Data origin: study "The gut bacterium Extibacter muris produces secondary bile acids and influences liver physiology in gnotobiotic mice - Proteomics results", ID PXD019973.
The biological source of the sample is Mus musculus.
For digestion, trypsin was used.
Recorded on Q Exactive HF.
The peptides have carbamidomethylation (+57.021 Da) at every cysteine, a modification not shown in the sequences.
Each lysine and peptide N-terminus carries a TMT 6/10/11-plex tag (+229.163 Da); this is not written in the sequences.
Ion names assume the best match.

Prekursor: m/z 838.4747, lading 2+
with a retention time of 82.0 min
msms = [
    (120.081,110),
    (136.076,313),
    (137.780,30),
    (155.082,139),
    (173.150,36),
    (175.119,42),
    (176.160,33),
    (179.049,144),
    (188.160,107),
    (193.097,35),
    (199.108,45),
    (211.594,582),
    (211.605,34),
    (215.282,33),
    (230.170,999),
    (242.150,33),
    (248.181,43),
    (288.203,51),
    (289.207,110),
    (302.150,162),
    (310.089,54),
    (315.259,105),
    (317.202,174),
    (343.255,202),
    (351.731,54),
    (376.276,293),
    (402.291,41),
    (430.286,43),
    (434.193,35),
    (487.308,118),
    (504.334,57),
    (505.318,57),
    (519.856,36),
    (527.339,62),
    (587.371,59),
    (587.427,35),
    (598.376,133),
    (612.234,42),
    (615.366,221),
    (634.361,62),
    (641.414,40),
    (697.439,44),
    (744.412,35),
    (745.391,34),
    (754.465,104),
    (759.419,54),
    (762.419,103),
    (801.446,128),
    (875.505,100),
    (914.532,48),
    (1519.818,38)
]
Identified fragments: y1 +K (376.28); y2 +E (505.32); y3 +E (634.36); y4 +Q (762.42); y5 +L (875.51); b1 +S (317.20); b2 +L (430.29); b3 +G (487.31); b4 +Q (615.37); b5 +W (801.45); b6 +L (914.53); y4-18 (744.41); y4-17 (745.39); a1 (289.21); a2 (402.29); a4 (587.37); whole tag (230.17)
Peptide: SLGQWLQEEK
Match probability: 99%
Elemental formula: C70[13C]8H124N16[15N]2O22 | Error: +0.1 ppm | Bonds covered: 9 of 9 | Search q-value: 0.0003 | Observed mass: 1674.935 Da